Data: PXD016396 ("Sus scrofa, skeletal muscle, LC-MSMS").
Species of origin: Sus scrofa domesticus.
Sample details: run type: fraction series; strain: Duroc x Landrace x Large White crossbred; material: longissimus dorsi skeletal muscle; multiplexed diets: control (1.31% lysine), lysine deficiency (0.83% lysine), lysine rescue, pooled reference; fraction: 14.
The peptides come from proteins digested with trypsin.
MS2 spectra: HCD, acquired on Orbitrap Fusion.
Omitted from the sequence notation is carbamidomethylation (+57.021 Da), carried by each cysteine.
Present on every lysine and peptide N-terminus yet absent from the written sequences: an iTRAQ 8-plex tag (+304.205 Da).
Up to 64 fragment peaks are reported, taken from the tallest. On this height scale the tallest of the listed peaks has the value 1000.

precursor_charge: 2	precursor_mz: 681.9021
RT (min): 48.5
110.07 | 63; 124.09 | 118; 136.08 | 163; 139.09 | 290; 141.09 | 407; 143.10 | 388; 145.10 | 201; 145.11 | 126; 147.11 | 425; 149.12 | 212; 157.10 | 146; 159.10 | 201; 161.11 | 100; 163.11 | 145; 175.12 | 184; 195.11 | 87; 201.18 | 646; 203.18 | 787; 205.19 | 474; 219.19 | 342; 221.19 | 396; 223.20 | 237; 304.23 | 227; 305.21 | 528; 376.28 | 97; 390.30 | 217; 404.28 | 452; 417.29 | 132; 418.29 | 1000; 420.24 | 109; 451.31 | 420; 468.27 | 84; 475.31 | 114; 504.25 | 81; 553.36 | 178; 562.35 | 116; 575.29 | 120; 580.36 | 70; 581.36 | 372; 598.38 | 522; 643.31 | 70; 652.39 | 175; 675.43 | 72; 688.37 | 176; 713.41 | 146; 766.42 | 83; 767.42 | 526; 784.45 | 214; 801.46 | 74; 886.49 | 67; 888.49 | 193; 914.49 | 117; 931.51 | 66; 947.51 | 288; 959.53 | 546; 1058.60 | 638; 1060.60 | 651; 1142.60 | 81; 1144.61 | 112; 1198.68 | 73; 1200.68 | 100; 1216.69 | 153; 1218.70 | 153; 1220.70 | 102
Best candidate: VASILATGGNR
Est. probability: 99%
Alternatives: n/a
Formula: C51[13C]7H103N18[15N]O18 | Error: -2.7 ppm | Matched intensity: 14% | Cleavages seen: 7 of 10 | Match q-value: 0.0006 | From protein: Growth hormone inducible transmembrane protein (GHITM, A0A8D1XT50) | Residues the ladder does not order: T7-N10
Identified fragments: 175.12 = y1 | 376.28 = a1 | 404.28 = b1 | 475.31 = b2 | 504.25 = y5 | 562.35 = b3 | 575.29 = y6 | 675.43 = b4 | 688.37 = y7 | 801.46 = y8 | 888.49 = y9 | 959.53 = y10